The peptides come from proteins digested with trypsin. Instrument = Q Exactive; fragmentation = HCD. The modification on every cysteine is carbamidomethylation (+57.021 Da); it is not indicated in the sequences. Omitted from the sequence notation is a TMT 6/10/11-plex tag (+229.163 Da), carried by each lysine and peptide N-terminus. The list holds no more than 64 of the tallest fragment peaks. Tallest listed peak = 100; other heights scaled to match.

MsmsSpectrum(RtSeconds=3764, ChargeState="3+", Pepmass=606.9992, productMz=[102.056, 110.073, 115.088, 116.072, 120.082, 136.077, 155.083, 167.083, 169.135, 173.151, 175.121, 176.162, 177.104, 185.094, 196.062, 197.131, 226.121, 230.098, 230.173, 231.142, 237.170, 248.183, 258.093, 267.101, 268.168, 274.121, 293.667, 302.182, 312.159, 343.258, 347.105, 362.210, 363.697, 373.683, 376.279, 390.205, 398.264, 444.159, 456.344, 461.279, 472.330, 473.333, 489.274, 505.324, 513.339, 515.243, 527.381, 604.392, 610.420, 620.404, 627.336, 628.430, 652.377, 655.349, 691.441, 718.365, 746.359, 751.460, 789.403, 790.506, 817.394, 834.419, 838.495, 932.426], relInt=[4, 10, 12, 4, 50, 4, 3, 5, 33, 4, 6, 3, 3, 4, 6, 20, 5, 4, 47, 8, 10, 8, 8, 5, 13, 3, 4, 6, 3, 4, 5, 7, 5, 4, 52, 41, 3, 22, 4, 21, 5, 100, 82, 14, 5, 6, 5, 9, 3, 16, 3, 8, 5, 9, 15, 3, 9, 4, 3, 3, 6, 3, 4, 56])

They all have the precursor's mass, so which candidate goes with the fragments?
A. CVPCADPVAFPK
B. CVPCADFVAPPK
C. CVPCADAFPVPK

Answer: A, CVPCADPVAFPK. Series b and y, matched ions: 11 for A, 8 for B and 8 for C.

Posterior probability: 99%
Peak labels: 120.082 Imm-F, 169.135 int VP-CO, 197.131 int VP, 230.098 int PC-CO, 230.173 intact tag, 237.170 y2²⁺, 258.093 int PC, 268.168 int PVA, 312.159 int DPV, 347.105 int CAD, 362.210 a1, 376.279 y1, 390.205 b1, 444.159 int PCAD, 461.279 a2, 473.333 y2, 489.274 b2, 620.404 y3, 691.441 y4, 718.365 a4, 746.359 b4, 789.403 a5, 790.506 y5, 817.394 b5, 932.426 b6